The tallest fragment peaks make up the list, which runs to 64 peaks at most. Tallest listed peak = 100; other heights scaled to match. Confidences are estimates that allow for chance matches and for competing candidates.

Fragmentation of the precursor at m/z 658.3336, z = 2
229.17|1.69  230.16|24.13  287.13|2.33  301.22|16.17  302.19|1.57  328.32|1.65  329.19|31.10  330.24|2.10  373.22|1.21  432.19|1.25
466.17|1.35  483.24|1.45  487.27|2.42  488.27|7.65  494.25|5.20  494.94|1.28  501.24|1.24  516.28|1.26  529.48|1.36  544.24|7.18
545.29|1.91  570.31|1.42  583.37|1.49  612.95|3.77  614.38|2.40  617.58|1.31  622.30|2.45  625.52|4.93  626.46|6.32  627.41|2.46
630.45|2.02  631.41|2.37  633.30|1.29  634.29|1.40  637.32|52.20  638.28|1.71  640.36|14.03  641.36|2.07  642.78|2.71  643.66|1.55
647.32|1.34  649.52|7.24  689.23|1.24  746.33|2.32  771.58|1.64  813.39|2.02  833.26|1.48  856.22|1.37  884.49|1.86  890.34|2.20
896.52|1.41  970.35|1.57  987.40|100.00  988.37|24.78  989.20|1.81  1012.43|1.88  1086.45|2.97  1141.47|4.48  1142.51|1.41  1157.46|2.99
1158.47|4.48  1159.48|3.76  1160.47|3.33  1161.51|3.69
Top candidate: (tmt)-VPGSGPC(cam)GAER
Assignment confidence: 99%
PTMs: a TMT 6/10/11-plex tag on the N-terminus and carbamidomethylation on C7
Elemental formula: C51[13C]4H91N16[15N]O18S
Monoisotopic mass: 1314.6553 Da
Precursor mass error: -2.0 ppm
Matched intensity: 49%
Bond coverage: 4 of 10
From protein: Protein capicua homolog (Cic, Q924A2)
Position in protein: 1237-1247
Observed mass: 1314.653 Da
Residues whose order the peaks leave open: G3-S4, G5-E10
Ion assignments: 287.13 is y2-NH3, 301.22 is a1, 329.19 is b1, 494.25 is y10(2+), 649.52 is prec-H2O(2+), 746.33 is y7, 890.34 is y9, 987.40 is y10, 988.37 is y10 isotope, 1141.47 is b10, 1142.51 is b10 isotope

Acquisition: In terms of species, the sample is from Mus musculus. Digestion of the proteins employed trypsin. Data were collected with CID fragmentation on Orbitrap Fusion Lumos. Expect fragment mass errors of up to 0.5 m/z.